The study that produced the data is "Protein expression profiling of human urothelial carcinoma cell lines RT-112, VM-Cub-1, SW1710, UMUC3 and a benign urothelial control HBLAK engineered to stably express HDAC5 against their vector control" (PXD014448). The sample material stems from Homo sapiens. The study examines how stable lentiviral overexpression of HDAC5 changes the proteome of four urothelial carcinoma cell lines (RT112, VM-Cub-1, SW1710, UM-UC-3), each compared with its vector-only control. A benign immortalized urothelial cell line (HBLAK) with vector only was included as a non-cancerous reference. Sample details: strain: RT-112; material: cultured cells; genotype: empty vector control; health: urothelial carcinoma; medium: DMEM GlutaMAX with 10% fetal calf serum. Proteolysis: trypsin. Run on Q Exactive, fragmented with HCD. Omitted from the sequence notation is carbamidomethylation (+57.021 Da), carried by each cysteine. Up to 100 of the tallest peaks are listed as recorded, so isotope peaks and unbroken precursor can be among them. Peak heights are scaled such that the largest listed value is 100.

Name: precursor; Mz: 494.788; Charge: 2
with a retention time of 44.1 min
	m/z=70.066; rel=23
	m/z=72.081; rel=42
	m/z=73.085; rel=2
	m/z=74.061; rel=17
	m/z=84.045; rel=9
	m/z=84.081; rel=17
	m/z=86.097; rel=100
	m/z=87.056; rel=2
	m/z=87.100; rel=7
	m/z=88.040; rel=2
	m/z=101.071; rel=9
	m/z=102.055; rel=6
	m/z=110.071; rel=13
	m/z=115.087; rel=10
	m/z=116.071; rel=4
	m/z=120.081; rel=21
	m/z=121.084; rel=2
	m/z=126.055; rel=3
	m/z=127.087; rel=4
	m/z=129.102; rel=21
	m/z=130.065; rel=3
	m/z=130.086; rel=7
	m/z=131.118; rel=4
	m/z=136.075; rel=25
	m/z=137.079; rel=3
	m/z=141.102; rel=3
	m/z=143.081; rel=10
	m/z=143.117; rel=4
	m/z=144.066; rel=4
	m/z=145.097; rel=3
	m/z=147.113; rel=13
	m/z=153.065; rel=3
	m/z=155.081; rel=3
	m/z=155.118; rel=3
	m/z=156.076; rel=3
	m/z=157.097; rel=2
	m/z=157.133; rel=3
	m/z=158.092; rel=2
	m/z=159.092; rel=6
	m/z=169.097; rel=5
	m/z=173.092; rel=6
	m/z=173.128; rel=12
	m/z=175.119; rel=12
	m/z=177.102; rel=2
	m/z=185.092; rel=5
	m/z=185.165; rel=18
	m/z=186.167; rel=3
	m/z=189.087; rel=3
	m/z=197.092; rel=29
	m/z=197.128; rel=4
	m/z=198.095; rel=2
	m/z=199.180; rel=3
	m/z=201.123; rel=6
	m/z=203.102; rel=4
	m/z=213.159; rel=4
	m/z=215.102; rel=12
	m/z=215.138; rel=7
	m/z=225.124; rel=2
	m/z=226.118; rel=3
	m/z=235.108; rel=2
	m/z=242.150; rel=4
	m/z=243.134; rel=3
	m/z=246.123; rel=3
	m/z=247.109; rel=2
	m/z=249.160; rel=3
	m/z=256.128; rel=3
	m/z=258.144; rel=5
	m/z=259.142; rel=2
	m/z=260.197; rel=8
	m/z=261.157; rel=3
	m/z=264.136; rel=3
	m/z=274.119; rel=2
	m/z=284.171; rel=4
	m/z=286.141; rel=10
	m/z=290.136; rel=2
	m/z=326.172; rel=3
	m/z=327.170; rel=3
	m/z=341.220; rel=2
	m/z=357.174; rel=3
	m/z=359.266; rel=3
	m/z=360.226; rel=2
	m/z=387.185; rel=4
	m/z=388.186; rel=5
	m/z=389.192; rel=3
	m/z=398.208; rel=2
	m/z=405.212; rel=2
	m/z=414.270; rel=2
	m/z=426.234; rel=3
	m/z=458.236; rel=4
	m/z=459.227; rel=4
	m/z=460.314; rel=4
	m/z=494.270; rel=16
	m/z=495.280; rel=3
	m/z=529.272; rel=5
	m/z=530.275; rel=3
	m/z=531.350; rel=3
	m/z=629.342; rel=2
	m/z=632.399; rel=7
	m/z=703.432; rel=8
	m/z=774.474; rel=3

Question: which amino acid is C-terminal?
It is lysine (K).

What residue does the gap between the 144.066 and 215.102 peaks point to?
With a residue mass of 71.037, alanine (A) matches the gap of 71.036.

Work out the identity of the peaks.
147.113 [y1 +K]; 260.197 [y2 +L]; 359.266 [y3 +V]; 460.314 [y4 +T]; 531.350 [y5 +A]; 632.399 [y6 +T]; 703.432 [y7 +A]; 774.474 [y8 +A]; 144.066 [b1 +[Acetyl]-T]; 215.102 [b2 +A]; 286.141 [b3 +A]; 357.174 [b4 +A]; 129.102 [y1-18]; 130.086 [y1-17]; 197.092 [b2-18]; 116.071 [a1]; 258.144 [a3]; 72.081 [imm V]; 74.061 [imm T]; 84.081 [imm K-17]; 86.097 [imm L/I]; 73.085 [imm V iso1]; 87.100 [imm L/I iso1]; 198.095 [b2-18 iso1]

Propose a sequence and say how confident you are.
[Acetyl]-TAAATATVLK [very high]